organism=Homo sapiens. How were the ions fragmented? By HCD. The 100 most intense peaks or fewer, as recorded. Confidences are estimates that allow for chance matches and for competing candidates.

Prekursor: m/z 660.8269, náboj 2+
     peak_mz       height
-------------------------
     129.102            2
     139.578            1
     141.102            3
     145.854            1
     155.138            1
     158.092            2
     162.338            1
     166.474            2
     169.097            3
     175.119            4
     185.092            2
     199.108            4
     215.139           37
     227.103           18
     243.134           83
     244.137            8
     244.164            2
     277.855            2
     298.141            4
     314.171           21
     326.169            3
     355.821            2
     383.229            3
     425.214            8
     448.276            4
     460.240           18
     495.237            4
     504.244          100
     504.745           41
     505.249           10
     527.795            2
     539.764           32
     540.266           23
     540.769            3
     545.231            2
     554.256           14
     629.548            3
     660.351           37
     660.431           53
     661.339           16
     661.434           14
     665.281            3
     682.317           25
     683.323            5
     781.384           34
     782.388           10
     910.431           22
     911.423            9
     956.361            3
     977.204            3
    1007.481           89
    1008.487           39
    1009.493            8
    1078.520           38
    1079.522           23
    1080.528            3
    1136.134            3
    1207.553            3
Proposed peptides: {"LEAPEVQESYR": "high"}
Formula: C57H89N15O21
Precursor error: +2.6 ppm
Matched intensity: 79%
Peak identities:
m/z 141.102: int. AP-CO
m/z 158.092: y1-NH3
m/z 169.097: int. AP
m/z 175.119: y1
m/z 199.108: int. PE-CO
m/z 215.139: a2
m/z 227.103: int. PE
m/z 243.134: b2
m/z 244.137: b2 13C
m/z 298.141: int. EAP
m/z 314.171: b3
m/z 326.169: int. PEV
m/z 425.214: y3
m/z 495.237: y8-H2O(2+)
m/z 504.244: y8(2+)
m/z 504.745: y8(2+) 13C
m/z 505.249: y8(2+) 13C2
m/z 539.764: y9(2+)
m/z 540.266: y9(2+) 13C
m/z 540.769: y9(2+) 13C2
m/z 554.256: y4
m/z 682.317: y5
m/z 683.323: y5 13C
m/z 781.384: y6
m/z 782.388: y6 13C
m/z 910.431: y7
m/z 1007.481: y8
m/z 1008.487: y8 13C
m/z 1009.493: y8 13C2
m/z 1078.520: y9
m/z 1079.522: y9 13C
m/z 1080.528: y9 13C2
m/z 1207.553: y10